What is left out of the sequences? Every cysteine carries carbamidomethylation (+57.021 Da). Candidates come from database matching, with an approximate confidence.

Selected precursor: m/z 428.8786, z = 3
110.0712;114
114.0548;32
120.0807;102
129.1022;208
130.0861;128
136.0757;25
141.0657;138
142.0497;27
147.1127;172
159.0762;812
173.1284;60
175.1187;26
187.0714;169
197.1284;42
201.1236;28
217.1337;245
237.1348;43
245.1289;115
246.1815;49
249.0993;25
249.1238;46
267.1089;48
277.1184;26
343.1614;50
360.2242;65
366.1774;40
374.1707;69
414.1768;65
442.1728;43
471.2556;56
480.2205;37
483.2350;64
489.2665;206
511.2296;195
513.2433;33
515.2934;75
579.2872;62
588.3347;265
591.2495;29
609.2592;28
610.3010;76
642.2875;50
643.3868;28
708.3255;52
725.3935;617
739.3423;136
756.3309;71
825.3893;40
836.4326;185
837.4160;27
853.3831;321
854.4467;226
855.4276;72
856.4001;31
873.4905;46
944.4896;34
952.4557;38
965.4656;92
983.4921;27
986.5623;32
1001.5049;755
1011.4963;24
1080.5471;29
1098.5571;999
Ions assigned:
- y1 +K, 147.1127
- y2 +V, 246.1815
- y3 +N, 360.2242
- y4 +E, 489.2665
- y5 +V, 588.3347
- y6 +H, 725.3935
- y8 +FE, 1001.5049
- y9 +P, 1098.5571
- b2 +DA, 187.0714
- y1-H2O, 129.1022
- y1-NH3, 130.0861
- y4-H2O, 471.2556
- y7-H2O, 836.4326
- y7-NH3, 837.4160
- y8-H2O, 983.4921
- y9-H2O, 1080.5471
- a2, 159.0762
- internal PF-CO, 217.1337
- internal HV, 237.1348
- internal PF, 245.1289
- internal EH-H2O, 249.0993
- internal FE-CO, 249.1238
- internal EH, 267.1089
- internal FE, 277.1184
- internal VEN, 343.1614
- internal EHV, 366.1774
- internal PFE, 374.1707
- internal FEH, 414.1768
- internal HVEN, 480.2205
- internal PFEH, 511.2296
- internal FEHV, 513.2433
- internal PFEHV, 610.3010
- internal PFEHVE, 739.3423
- imm. H, 110.0712
- imm. F, 120.0807
Ranked matches:
- DAPFEHVENVK | 99%
Mods: none; Theoretical neutral mass: 1283.6146 Da; Intensity explained: 77%; Bonds covered: 8 of 10; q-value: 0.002; Neutral mass: 1283.614 Da

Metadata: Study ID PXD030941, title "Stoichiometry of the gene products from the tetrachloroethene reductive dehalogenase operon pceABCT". Protease used: trypsin. Mass spectrometer used: Orbitrap Exploris 480.